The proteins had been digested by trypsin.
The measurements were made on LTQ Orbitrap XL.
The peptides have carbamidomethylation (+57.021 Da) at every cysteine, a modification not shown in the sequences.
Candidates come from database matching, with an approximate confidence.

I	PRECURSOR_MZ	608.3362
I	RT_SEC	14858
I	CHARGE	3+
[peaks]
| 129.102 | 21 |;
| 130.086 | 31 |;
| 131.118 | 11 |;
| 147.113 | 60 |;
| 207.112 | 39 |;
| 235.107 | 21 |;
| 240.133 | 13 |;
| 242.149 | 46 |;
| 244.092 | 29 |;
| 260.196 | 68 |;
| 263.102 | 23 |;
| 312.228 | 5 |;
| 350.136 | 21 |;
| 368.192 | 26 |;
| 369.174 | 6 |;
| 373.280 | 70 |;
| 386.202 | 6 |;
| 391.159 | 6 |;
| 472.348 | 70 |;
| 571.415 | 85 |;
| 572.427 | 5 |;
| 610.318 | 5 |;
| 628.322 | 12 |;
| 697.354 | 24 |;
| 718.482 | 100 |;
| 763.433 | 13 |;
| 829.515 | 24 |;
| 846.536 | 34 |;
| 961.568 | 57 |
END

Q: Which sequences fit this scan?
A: LQGSIESFDQFVVLLK
How sure: almost certain

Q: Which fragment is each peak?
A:
129.102,y1-H2O
130.086,y1-NH3
147.113,y1
207.112,int. SF-CO
235.107,int. SF
242.149,b2
244.092,int. DQ
260.196,y2
263.102,int. FD
312.228,int. VVL
350.136,int. SFD
368.192,b4-H2O
369.174,b4-NH3
373.280,y3
386.202,b4
391.159,int. FDQ
472.348,y4
571.415,y5
610.318,b6-H2O
628.322,b6
697.354,b7-H2O
718.482,y6
829.515,y7-NH3
846.536,y7
961.568,y8

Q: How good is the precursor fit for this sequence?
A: We calculate m/z 608.3365, so the error is -0.5 ppm.

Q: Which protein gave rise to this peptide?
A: RNA-binding protein Hfq (hfq, Q88DD3), residues 32 to 47.

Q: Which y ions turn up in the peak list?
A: y1, y2, y3, y4, y5, y6, y7 and y8.

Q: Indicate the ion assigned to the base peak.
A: The peak at m/z 718.482 comes from y6, that is, the last 6 residues (FVVLLK), charge 1+.